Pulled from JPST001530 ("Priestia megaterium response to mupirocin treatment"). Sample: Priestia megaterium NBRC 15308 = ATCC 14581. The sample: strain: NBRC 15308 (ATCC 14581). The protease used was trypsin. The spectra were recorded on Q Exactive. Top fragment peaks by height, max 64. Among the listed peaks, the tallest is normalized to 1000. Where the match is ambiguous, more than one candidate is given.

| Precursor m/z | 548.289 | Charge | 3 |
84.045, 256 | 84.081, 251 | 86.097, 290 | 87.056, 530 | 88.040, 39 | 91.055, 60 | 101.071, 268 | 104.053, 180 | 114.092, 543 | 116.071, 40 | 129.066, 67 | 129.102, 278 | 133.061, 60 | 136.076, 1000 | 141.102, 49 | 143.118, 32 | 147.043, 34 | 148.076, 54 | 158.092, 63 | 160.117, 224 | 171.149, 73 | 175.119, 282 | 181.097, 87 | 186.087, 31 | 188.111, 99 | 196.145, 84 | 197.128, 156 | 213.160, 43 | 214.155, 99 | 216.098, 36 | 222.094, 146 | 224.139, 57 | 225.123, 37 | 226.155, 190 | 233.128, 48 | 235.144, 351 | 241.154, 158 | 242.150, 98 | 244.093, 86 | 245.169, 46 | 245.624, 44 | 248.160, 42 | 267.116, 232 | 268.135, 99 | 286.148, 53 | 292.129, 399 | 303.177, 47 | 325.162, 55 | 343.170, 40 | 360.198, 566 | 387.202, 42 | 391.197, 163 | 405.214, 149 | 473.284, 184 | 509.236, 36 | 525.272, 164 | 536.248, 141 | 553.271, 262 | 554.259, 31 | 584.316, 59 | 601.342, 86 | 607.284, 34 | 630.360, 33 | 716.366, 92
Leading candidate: QLNNTAVSVDQLGQR - 99%
Modified residues: none; Elemental formula: C67H115N23O25; Theoretical neutral mass: 1641.8434 Da; Matched intensity: 36%; Bonds covered: 7 of 14; Protein match: Ribonucleoside-diphosphate reductase (BG04_1875, A0A0B6AI11); Position in protein: 282-296; Species: Priestia megaterium; Order not fixed by the main ion series: Q1-L2, N3-V9
Marked peaks:
| m/z | ion |
|---|---|
| 84.045 | imm(Q-17) |
| 86.097 | imm(L/I) |
| 87.056 | imm(N) |
| 88.040 | imm(D) |
| 101.071 | a1 |
| 158.092 | y1-17 |
| 175.119 | y1 |
| 214.155 | a2 |
| 224.139 | b2-18 |
| 225.123 | b2-17 |
| 242.150 | b2 |
| 286.148 | y2-17 |
| 303.177 | y2 |
| 343.170 | y3-17 |
| 360.198 | y3 |
| 473.284 | y4 |
| 553.271 | b5-18 |
| 554.259 | b5-17 |
| 584.316 | y5-17 |
| 601.342 | y5 |
| 716.366 | y6 |